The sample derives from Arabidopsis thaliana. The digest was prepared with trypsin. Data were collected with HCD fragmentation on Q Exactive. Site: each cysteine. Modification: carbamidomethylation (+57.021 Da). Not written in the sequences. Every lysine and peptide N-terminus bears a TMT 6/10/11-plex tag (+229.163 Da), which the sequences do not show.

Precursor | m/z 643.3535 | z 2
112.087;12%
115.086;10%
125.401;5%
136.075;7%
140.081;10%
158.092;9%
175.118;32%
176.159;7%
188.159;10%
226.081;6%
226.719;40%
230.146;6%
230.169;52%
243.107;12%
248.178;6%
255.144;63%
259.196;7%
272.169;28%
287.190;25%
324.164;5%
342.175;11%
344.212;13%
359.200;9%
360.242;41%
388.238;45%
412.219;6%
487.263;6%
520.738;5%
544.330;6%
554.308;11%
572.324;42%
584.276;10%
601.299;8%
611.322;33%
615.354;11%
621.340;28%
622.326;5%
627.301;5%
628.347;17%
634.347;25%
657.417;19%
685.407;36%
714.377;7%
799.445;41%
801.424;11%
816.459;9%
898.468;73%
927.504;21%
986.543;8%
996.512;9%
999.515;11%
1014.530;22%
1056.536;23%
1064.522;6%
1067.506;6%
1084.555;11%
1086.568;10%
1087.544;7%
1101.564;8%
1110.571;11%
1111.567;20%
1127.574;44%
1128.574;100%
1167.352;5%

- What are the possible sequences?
  GTPSLNQSPR (0.99)

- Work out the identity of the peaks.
  175.12 -> y1 +R, 272.17 -> y2 +P, 359.20 -> y3 +S, 487.26 -> y4 +Q, 601.30 -> y5 +N, 714.38 -> y6 +L, 801.42 -> y7 +S, 898.47 -> y8 +P, 999.52 -> y9 +T, 287.19 -> b1 +G, 388.24 -> b2 +T, 572.32 -> b4 +PS, 685.41 -> b5 +L, 799.45 -> b6 +N, 927.50 -> b7 +Q, 1014.53 -> b8 +S, 1111.57 -> b9 +P, 158.09 -> y1-NH3, 255.14 -> y2-NH3, 342.18 -> y3-NH3, 584.28 -> y5-NH3, 554.31 -> b4-H2O, 996.51 -> b8-H2O, 259.20 -> a1, 360.24 -> a2, 544.33 -> a4, 657.42 -> a5, 986.54 -> a8, 634.35 -> precursor-H2O^2, 243.11 -> int(NQ), 412.22 -> int(PSLN), 627.30 -> int(PSLNQS), 112.09 -> immonium R-NH3, 230.17 -> tag ion

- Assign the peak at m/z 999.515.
  You are looking at y9 at m/z 999.515, which corresponds to the last 9 residues (TPSLNQSPR), charge 1+.

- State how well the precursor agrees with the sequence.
  Using the theoretical m/z of 643.3567, one obtains an error of -5.0 ppm.